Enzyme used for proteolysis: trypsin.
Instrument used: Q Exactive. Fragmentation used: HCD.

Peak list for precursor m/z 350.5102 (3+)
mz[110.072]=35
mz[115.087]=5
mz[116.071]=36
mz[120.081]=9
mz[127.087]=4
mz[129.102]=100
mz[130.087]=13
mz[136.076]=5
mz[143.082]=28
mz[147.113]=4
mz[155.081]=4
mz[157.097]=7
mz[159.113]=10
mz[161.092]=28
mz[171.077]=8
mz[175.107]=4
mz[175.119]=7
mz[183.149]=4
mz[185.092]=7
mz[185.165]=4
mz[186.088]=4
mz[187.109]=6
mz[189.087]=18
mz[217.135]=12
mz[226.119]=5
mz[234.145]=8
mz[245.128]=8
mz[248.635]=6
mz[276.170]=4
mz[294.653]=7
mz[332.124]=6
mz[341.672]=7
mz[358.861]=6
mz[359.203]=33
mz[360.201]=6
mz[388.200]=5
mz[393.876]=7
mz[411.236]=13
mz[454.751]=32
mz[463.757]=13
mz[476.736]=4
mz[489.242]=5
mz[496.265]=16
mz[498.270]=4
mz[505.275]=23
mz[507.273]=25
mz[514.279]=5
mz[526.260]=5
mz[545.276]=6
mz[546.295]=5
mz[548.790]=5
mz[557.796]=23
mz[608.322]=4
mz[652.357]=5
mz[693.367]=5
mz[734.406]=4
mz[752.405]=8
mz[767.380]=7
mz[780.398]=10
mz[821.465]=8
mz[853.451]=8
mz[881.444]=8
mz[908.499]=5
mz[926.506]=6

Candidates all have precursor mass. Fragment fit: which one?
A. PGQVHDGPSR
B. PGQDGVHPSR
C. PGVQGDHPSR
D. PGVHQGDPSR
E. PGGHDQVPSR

B fits best. How many b and y ions match? 5 for A, 8 for B, 6 for C, 4 for D and 4 for E.

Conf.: 99%
Fragment ions:
* 110.072 = Imm-H
* 127.087 = a2
* 155.081 = b2
* 175.119 = y1
* 245.128 = y2-NH3
* 248.635 = y4^2
* 359.203 = y3
* 476.736 = y9^2
* 496.265 = y4
* 652.357 = y6
* 767.380 = y7